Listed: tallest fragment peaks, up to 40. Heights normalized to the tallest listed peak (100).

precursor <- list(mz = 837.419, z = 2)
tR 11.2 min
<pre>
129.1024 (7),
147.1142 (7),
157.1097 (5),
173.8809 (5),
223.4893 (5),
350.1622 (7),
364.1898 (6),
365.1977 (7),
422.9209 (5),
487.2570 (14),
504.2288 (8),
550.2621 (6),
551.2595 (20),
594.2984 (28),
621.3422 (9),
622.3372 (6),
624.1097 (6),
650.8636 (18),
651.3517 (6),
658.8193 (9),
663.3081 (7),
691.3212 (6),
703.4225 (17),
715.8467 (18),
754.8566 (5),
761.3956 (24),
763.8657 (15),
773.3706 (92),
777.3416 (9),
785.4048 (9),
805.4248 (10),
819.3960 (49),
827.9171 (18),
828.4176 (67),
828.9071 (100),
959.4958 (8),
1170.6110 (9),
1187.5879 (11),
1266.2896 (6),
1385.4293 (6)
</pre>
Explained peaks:
mz,ion
147.11,y1
487.26,y4
1170.61,y10
504.23,b4
1187.59,b10
594.30,b10^2
658.82,b11^2
715.85,b12^2
129.10,y1-H2O
828.42,precursor-H2O^2
828.91,precursor-NH3^2
What it could be:
* RSMEVIAREDENPK (0.90)
Elemental formula: C68H116N22O25S | Calculated monoisotopic mass: 1672.8203 Da | Backbone bonds with an ion: 5 of 13 | Protein match: Tyrosine--tRNA ligase (tyrS, Q6M0K7) | Position in protein: 140-153 | Protein's organism: Methanococcus maripaludis | Order not fixed by the main ion series: R1-E4, V5-D10

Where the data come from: Species listed for the study: Nitratidesulfovibrio vulgaris str. Hildenborough and Methanococcus maripaludis S2. Conditions of this sample: treatment: monoculture; material: whole cells; medium: CCMA medium, anaerobic, 37 °C; time: stationary phase. Protease for the digest: trypsin. The fragmentation method was HCD, and the measurements were made on Orbitrap Exploris 480.